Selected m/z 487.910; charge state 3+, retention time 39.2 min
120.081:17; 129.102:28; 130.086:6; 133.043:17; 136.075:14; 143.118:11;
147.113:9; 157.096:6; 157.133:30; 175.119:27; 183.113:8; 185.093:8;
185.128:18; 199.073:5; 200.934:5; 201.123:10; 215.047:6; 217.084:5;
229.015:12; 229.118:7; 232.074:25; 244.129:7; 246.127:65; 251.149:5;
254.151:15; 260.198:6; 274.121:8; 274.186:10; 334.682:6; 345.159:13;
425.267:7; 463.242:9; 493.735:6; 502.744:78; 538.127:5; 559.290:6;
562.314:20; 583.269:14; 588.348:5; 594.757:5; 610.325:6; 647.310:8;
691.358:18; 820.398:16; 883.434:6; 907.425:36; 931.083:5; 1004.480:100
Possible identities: {"LAC(cam)IPSEEVC(cam)KR": "high, 99%"}
Mods: carbamidomethylation on C3 and carbamidomethylation on C10
Chemical formula: C60H104N18O20S2
Theoretical neutral mass: 1460.7116 Da
Share of listed intensity explained: 69%
Protein match: Triple functional domain protein (TRIO, O75962)
Residues: 111-122
Neutral mass: 1460.708 Da
Order taken from the database: L1-A2, C10-K11
Matched peaks:
120.081:17 unknown; 129.102:28 unknown; 130.086:6 unknown; 133.043:17 imm. C(cam); 136.075:14 unknown; 143.118:11 unknown;
147.113:9 unknown; 157.096:6 internal-PS-CO; 157.133:30 a2; 175.119:27 y1; 183.113:8 unknown; 185.093:8 internal-PS;
185.128:18 b2; 199.073:5 unknown; 200.934:5 unknown; 201.123:10 internal-EV-CO; 215.047:6 unknown; 217.084:5 unknown;
229.015:12 unknown; 229.118:7 internal-EV; 232.074:25 internal-AC(cam); 244.129:7 unknown; 246.127:65 internal-C(cam)I-CO; 251.149:5 unknown;
254.151:15 unknown; 260.198:6 unknown; 274.121:8 internal-C(cam)I; 274.186:10 unknown; 334.682:6 unknown; 345.159:13 b3;
425.267:7 unknown; 463.242:9 y3; 493.735:6 y8-H2O 2+; 502.744:78 y8 2+; 538.127:5 unknown; 559.290:6 y9 2+;
562.314:20 y4; 583.269:14 unknown; 588.348:5 unknown; 594.757:5 unknown; 610.325:6 unknown; 647.310:8 unknown;
691.358:18 y5; 820.398:16 y6; 883.434:6 unknown; 907.425:36 y7; 931.083:5 unknown; 1004.480:100 y8

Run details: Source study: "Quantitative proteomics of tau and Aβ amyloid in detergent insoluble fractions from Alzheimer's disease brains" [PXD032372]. Sample source (organism): Homo sapiens. Experimental condition: material: frontal cortex; clinical group: Alzheimer's disease. Proteolysis was carried out with trypsin. Instrument: Orbitrap Eclipse; fragmentation: HCD.